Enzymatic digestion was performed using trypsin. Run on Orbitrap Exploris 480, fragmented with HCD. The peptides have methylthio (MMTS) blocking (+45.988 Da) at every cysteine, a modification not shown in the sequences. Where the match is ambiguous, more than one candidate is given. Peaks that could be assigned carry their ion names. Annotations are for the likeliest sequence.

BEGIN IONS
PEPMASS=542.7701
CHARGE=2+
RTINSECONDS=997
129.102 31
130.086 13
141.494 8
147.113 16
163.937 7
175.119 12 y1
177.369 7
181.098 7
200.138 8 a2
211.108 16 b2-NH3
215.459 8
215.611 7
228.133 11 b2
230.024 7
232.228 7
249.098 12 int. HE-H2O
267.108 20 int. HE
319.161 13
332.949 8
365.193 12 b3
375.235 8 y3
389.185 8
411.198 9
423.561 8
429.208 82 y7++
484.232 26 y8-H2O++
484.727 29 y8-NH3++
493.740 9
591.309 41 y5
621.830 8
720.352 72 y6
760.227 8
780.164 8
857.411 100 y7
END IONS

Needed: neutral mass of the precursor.
Computed: 1083.526 Da. Method: (m/z − 1.00728) × 2.

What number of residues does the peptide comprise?
Its length is 9 residues.

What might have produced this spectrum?
VQHESELSR (confident, 98%)